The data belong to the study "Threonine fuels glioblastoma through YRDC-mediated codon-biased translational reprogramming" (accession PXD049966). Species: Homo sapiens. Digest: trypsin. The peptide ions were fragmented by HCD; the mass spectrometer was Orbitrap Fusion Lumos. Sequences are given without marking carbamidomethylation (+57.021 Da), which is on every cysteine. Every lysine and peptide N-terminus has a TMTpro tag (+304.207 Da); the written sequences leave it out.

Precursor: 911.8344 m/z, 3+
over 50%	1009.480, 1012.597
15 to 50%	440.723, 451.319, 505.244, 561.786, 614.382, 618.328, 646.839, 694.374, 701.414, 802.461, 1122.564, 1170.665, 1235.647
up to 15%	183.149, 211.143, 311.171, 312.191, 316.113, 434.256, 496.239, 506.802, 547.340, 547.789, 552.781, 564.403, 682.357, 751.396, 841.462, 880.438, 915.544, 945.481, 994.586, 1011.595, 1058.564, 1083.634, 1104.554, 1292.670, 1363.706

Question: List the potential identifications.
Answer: ELM[Oxidation]GEEILGASLSAPLTSYK (near certain)

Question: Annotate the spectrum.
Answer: 1012.597 is y6, 1009.480 is b6, 1122.564 is b7, 451.319 is y1, 802.461 is y4, 701.414 is y3, 694.374 is b3, 1170.665 is y8, 614.382 is y2, 1235.647 is b8, 1083.634 is y7, 880.438 is b5, 506.802 is y6++, 316.113 is internal-GEE, 1363.706 is b10, 183.149 is internal-PL-CO, 751.396 is b4, 945.481 is b6-CH4SO, 547.340 is b2, 211.143 is internal-PL, 1292.670 is b9, 312.191 is internal-PLT, 434.256 is b1, 994.586 is y6-H2O, 1058.564 is b7-CH4SO, 915.544 is y5, 1104.554 is b7-H2O

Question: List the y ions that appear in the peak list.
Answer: y1, y2, y3, y4, y5, y6, y7 and y8.

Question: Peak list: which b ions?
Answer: b1, b2, b3, b4, b5, b6, b7, b8, b9 and b10.